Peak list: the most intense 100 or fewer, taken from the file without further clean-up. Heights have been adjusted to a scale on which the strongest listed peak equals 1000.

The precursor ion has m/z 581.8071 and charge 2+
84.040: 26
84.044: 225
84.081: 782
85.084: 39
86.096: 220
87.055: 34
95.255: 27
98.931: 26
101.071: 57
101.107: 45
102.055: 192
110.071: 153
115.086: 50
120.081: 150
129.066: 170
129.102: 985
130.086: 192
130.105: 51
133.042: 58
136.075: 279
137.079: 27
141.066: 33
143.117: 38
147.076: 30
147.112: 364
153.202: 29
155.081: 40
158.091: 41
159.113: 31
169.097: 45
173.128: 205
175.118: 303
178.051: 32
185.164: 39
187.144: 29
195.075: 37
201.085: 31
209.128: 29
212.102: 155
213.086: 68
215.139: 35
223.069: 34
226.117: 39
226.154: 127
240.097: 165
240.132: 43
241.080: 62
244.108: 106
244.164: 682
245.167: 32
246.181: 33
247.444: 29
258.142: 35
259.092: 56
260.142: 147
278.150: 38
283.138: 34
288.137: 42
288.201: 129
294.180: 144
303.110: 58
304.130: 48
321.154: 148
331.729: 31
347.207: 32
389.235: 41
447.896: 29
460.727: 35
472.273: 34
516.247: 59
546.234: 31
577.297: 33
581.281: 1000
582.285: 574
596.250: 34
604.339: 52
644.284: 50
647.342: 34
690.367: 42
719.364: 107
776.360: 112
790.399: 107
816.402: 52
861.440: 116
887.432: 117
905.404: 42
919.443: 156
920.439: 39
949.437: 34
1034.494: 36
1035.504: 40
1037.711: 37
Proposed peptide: KFATEINDPK
Match confidence: very high
Modifications: none; Elemental formula: C52H83N13O17; Precursor mass error: -2.9 ppm; Protein match: Integrin beta (MEDL_52080, A0A8S3UF43); Location: 491-500; Organism: Mytilus edulis; Residues whose order the peaks leave open: T4-E5, N7-D8
Peak annotations: immonium E-H2O = 84.044, immonium K-NH3 = 84.081, immonium K-NH3 isotope = 85.084, immonium L/I = 86.096, immonium N = 87.055, a1 = 101.107, immonium E = 102.055, immonium F = 120.081, y1-H2O = 129.102, y1-NH3 = 130.086, y1-H2O isotope = 130.105, y1 = 147.112, y2-H2O = 226.154, y2 = 244.164, y2 isotope = 245.167, b3 = 347.207, b5 = 577.297, b6 = 690.367, y7 = 816.402, y8 = 887.432, b8 = 919.443, b8 isotope = 920.439, y9 = 1034.494, y9 isotope = 1035.504

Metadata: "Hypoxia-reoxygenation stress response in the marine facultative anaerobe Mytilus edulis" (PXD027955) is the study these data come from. The sample is from Mytilus edulis. Recorded for this sample: material: digestive gland mitochondria; extract: phosphoprotein enrichment; treatment: normoxic control. Peptides were generated by digestion with trypsin. Source instrument: Q Exactive.